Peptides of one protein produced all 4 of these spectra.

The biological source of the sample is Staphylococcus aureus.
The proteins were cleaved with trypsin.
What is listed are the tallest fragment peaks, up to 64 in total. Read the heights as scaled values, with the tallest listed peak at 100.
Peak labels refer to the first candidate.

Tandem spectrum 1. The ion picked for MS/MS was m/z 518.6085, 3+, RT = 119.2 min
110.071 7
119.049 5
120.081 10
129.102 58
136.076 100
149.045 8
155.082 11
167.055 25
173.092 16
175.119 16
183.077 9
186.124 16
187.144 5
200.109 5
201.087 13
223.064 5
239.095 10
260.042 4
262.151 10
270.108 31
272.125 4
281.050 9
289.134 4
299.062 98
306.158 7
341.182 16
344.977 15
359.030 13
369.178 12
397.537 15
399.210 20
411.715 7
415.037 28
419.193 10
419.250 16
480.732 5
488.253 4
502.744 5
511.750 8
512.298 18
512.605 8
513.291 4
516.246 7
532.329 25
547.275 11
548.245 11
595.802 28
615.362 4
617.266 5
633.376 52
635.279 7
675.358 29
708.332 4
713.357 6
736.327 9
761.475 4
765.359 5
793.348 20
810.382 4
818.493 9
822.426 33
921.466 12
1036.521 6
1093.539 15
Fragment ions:
120.08 → imm F
175.12 → y1
289.13 → y2-NH3
306.16 → y2
502.74 → b9-H2O++
511.75 → b9++
512.61 → precursor-H2O+++
532.33 → y4
548.25 → b4
615.36 → y5-H2O
617.27 → b5-H2O
633.38 → y5
635.28 → b5
708.33 → a6
736.33 → b6
761.48 → y6
765.36 → a7
793.35 → b7
818.49 → y7
Putative IDs:
- RFDESTGKTILMR, firm, 99%

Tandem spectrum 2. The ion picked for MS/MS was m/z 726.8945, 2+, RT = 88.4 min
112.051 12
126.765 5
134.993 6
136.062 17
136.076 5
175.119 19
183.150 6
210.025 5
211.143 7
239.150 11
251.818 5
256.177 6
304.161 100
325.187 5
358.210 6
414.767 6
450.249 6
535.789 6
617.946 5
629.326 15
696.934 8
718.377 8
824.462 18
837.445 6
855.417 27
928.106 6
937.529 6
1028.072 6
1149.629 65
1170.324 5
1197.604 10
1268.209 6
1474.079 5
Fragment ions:
175.12 → y1
183.15 → int(IP-CO)
211.14 → int(IP)
239.15 → b2-NH3
256.18 → b2
304.16 → y2
629.33 → y5
718.38 → precursor-NH3++
824.46 → b7
855.42 → y7
1149.63 → b10
1197.60 → y10
Putative IDs:
- VRQTIPELPDER, firm, 99%

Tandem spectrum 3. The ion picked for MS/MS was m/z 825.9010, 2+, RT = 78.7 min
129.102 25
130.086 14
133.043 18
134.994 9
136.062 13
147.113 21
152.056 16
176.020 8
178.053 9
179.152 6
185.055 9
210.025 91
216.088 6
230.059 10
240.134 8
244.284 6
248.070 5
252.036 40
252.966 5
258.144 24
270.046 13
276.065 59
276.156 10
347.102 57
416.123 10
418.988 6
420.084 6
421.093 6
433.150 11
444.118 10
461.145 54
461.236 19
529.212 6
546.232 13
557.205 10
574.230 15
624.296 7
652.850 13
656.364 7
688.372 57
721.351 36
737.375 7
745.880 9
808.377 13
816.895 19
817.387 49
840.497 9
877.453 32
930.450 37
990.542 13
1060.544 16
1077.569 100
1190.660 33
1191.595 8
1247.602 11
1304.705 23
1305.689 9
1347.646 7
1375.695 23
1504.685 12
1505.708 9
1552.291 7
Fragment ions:
129.10 → y1-H2O
130.09 → y1-NH3
133.04 → a1
147.11 → y1
248.07 → a2
258.14 → y2-H2O
276.07 → b2
276.16 → y2
347.10 → b3
433.15 → a4
444.12 → b4-NH3
461.15 → b4
461.24 → y4
546.23 → a5
557.21 → b5-NH3
574.23 → b5
624.30 → y5
652.85 → y11++
688.37 → y12++
721.35 → y6
737.38 → y13-NH3++
745.88 → y13++
816.90 → precursor-H2O++
817.39 → precursor-NH3++
877.45 → y7
930.45 → b8
990.54 → y8
1060.54 → y9-NH3
1077.57 → y9
1190.66 → y10
1304.71 → y11
1504.69 → b13
Putative IDs:
- C(cam)DANISLRPYGQEK, firm, 99%

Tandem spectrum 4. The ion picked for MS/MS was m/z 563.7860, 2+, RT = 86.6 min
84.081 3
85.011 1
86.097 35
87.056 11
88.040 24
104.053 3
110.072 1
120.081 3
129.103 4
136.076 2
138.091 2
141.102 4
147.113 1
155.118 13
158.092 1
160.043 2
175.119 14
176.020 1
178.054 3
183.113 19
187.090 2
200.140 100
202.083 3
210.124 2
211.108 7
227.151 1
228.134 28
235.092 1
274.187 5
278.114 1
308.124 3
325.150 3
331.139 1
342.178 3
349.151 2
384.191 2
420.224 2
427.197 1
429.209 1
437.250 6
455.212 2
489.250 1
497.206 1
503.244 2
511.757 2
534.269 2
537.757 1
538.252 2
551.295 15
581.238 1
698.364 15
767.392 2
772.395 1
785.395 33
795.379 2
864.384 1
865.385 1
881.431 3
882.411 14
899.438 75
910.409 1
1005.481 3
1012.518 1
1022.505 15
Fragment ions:
86.10 → imm L/I
87.06 → a1
120.08 → imm F
136.08 → imm Y
158.09 → y1-NH3
175.12 → y1
200.14 → a2
202.08 → int(NS)
210.12 → b2-H2O
211.11 → b2-NH3
228.13 → b2
274.19 → y2
278.11 → int(NY)
325.15 → b3-NH3
331.14 → int(NSF-H2O)
342.18 → b3
349.15 → int(NSF)
420.22 → y3-NH3
429.21 → b4
437.25 → y3
534.27 → y4-NH3
551.30 → y4
698.36 → y5
785.40 → y6
881.43 → y7-H2O
882.41 → y7-NH3
899.44 → y7
1012.52 → y8
Putative IDs:
- NLNSFNYVR, firm, 99%

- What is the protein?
  Aspartyl/glutamyl-tRNA(Asn/Gln) amidotransferase subunit B (gatB, Q9RF06).

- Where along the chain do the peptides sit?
  CDANISLRPYGQEK (191-204), NLNSFNYVR (213-221), RFDESTGKTILMR (247-259), VRQTIPELPDER (288-299).

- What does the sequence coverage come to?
  10% of the protein: 48 of 475 residues.